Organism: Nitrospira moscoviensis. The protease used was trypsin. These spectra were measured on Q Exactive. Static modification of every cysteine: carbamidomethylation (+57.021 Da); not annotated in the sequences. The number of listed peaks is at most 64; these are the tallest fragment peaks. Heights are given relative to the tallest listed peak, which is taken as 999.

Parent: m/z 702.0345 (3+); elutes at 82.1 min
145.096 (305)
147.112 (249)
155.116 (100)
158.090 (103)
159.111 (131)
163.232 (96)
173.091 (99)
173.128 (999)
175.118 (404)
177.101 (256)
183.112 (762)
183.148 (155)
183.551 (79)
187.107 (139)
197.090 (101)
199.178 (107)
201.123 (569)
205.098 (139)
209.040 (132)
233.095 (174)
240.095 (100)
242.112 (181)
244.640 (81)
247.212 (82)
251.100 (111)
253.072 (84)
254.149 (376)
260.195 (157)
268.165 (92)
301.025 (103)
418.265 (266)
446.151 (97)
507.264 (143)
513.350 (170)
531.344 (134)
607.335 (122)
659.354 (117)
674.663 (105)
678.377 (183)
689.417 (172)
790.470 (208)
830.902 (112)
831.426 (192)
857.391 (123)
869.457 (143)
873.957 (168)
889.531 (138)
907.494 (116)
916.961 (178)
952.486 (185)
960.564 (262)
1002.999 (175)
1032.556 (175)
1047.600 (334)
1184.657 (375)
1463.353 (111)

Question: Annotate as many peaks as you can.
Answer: [(147.112, "y1 +K"), (260.195, "y2 +L"), (418.265, "y4 +GT"), (531.344, "y5 +I"), (689.417, "y7 +SA"), (790.470, "y8 +T"), (889.531, "y9 +V"), (960.564, "y10 +A"), (1047.600, "y11 +S"), (1184.657, "y12 +H"), (916.961, "y18++"), (952.486, "y19++ +A"), (1002.999, "y20++ +T"), (201.123, "b2 +VT"), (183.112, "b2-H2O"), (254.149, "b3-H2O"), (173.128, "a2"), (145.096, "TA-CO internal"), (173.091, "TA internal"), (205.098, "TM-CO internal"), (233.095, "TM internal")]

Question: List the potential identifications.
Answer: VTASTMTDLHSAVTSAIGTLK
Reliability: very strong
Also possible: nothing close

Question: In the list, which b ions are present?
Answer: b2.

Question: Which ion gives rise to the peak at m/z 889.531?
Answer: What appears at m/z 889.531 is y9, namely the last 9 residues (VTSAIGTLK), charge 1+.

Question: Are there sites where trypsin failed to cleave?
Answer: No missed sites.

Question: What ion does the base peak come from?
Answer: m/z 173.128 is identified as a2, representing the first 2 residues (VT), charge 1+, minus CO.